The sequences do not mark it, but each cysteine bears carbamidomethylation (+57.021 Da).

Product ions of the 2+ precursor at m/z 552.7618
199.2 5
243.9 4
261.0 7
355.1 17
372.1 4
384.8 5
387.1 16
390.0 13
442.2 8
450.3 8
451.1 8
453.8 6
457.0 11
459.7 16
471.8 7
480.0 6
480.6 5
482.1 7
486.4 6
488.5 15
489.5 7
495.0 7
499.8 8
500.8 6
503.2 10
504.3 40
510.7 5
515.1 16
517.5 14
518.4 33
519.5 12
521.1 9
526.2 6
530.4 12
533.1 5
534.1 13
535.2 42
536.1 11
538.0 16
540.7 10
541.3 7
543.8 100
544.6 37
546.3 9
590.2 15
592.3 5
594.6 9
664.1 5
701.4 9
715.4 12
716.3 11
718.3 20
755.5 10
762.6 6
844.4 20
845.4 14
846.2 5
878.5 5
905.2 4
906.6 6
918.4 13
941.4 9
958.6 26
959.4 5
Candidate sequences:
1. GESLKAEENQ (confidence 0.99)
Mods: none | Theoretical neutral mass: 1103.5095 Da | Source protein: 14-3-3 domain-containing protein (KP509_31G032200, A0A8T2QWU1) | Protein's organism: Ceratopteris richardii | Observed mass: 1103.509 Da | Order taken from the database: G1-E2, S3-L4, A6-E7
Annotated peaks:
261.0: y2
372.1: y3-H2O
387.1: b4
390.0: y3
459.7: y8 2+
543.8: precursor-H2O 2+
590.2: y5
701.4: y6-NH3
715.4: b7
718.3: y6
844.4: b8
918.4: y8
941.4: b9-NH3
958.6: b9

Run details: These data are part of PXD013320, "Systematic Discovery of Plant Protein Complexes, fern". Sample source (organism): Ceratopteris richardii. Recorded for this sample: run type: fraction series; material: frond extract; extract: native extract, size exclusion chromatography. Proteolytic enzyme: trypsin. The spectra were recorded on Orbitrap Fusion. Fragment m/z values are accurate only to about 0.5.